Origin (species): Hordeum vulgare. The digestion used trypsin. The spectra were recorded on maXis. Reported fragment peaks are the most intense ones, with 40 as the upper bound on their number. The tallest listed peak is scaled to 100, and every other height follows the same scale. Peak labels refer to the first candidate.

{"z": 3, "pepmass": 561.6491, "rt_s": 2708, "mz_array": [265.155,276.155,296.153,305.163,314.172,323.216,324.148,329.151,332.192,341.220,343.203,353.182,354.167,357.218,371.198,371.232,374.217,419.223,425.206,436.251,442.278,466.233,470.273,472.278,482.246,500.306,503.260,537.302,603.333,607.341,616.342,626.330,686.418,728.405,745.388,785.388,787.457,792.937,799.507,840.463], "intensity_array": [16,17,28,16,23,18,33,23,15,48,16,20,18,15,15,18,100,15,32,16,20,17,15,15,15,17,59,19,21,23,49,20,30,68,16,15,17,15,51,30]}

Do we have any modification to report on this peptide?
None.

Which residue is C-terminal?
R, that is, arginine.

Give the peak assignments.
IEA internal 314.17
b3 341.22
y4 374.22
EALR internal 470.27
y5 503.26
y11++ 607.34
y6 616.34
y13++ 728.41
y7 745.39

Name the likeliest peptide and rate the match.
VQIEALRQELEGAAR, probability 99%

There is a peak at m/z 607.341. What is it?
The peak at m/z 607.341 is the ion y11++, which here means the last 11 residues (ALRQELEGAAR), charge 2+.

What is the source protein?
Predicted protein (LOC123395601, F2EL68), residues 777 to 791.

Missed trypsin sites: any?
Missed cleavages: 1; C-terminal to R7.

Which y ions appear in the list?
y4, y5, y6, y7, y11 and y13.